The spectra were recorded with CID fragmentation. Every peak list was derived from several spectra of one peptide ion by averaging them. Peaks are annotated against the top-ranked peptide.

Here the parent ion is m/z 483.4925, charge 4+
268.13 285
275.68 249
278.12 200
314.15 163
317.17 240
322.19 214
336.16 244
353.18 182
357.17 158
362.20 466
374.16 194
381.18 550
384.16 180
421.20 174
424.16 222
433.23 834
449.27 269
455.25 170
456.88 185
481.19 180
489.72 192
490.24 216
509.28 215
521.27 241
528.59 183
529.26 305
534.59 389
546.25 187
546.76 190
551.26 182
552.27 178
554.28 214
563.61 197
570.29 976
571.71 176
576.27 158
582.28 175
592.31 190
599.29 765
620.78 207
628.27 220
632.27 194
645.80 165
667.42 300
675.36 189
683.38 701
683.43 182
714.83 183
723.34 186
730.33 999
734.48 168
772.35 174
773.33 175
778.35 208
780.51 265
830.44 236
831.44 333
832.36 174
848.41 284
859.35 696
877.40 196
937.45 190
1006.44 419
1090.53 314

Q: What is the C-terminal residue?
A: Lysine, written K.

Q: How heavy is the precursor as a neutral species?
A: The m/z less the proton mass (1.00728), all multiplied by 4, is 1929.941 Da.

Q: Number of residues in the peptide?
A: Residues: 17.

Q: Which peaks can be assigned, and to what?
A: 362.20 -> y3+ +NTK; 433.23 -> y4+ +A; 570.29 -> y5+ +H; 683.38 -> y6+ +L; 830.44 -> y7+ +F; 1090.53 -> y9+ +ME; 723.34 -> y12++ +HFA; 534.59 -> y14+++ +GV; 563.61 -> y15+++ +S; 421.20 -> b8++; 551.26 -> b10++ +ME; 552.27 -> y5-H2O+; 645.80 -> y11-H2O++; 714.83 -> y12-NH3++; 322.19 -> internal LHA; 381.18 -> internal SGVH

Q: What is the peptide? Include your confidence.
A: ELSGVHFAMEFLHANTK, 99%

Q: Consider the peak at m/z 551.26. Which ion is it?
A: m/z 551.26 is b10++: the first 10 residues (ELSGVHFAME), charge 2+.

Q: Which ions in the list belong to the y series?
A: y3, y4, y5, y6, y7, y9, y12, y14 and y15.

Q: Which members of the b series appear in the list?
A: b8 and b10.